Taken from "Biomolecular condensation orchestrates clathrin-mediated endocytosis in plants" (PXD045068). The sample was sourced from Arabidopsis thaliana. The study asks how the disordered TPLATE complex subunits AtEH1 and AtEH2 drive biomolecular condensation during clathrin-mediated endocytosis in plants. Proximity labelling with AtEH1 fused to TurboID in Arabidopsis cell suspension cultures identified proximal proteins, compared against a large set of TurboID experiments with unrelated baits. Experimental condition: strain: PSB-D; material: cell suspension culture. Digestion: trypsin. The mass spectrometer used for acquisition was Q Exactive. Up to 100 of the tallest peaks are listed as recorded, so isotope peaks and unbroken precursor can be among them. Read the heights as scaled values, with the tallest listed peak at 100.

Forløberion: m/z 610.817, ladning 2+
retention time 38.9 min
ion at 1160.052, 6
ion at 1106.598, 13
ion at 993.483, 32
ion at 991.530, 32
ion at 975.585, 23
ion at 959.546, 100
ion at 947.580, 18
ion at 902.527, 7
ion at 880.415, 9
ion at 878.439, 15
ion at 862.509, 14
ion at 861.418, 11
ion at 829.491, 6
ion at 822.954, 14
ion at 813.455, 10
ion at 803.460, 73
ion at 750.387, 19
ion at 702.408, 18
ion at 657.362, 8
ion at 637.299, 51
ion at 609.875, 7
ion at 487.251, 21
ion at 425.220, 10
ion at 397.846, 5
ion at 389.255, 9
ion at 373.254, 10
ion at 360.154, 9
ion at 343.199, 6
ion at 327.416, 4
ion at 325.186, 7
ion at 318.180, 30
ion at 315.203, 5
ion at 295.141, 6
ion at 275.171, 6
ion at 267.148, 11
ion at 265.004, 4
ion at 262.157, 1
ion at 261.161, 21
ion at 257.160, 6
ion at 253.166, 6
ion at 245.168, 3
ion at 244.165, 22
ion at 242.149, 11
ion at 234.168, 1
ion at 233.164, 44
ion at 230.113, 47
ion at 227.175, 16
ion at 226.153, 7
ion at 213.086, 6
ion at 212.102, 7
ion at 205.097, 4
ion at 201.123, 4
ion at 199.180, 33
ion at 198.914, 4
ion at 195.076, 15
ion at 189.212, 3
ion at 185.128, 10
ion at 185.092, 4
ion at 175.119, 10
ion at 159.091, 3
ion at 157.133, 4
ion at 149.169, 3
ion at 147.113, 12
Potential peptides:
* TQIQLPDFMK (secure)
PTMs: none | Share of listed intensity explained: 25% | Bonds covered: 6 of 9 | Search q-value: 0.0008 | Precursor neutral mass: 1219.619 Da | Stretches of unproven order: T1-Q2, P6-D7, F8-M9
Peaks accounted for:
147.11,y1
212.10,b2-H2O
213.09,b2-NH3
230.11,b2
315.20,a3
325.19,b3-H2O
343.20,b3
360.15,internal PDF
425.22,y3
637.30,y5
750.39,y6
861.42,y7-NH3
878.44,y7
991.53,y8
Probably co-isolated: LFGVTTLDVVR (2+, m/z 610.36): y1 175.12, b2 261.16, b3 318.18, y3 373.25, y6 702.41, y7 803.46, y8 902.53, y9 959.55